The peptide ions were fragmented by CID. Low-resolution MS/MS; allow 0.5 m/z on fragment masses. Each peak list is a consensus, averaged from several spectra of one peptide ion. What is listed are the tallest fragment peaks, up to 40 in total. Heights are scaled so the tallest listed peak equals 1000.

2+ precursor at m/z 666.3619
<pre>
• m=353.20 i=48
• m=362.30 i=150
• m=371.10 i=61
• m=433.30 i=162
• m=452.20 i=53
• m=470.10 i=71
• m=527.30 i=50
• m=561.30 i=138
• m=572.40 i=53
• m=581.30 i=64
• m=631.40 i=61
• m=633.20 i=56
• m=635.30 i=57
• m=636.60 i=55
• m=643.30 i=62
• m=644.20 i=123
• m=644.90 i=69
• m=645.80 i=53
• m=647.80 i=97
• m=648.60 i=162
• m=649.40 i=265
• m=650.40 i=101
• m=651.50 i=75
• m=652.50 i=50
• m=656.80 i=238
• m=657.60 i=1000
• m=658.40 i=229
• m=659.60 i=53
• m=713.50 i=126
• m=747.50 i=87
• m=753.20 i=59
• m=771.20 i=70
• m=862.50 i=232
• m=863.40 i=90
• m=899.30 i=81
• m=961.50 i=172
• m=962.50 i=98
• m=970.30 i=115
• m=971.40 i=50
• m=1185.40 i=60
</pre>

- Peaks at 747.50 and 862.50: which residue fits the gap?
  The spacing of 115.00 matches aspartate (D), whose residue mass is 115.03.

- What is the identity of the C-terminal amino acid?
  Lysine (K)

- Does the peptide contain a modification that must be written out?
  No reportable modification.

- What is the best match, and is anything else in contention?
  VATVVDSVQASQK 99%

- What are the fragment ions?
  353.20: b4-H2O, 362.30: y3, 371.10: b4, 433.30: y4, 452.20: b5-H2O, 561.30: y5, 572.40: y11-H2O^2, 581.30: y11^2, 643.30: y6-NH3, 657.60: precursor-H2O^2, 747.50: y7, 862.50: y8, 863.40: y8 M+1, 899.30: b9, 961.50: y9, 962.50: y9 M+1, 970.30: b10, 971.40: b10 M+1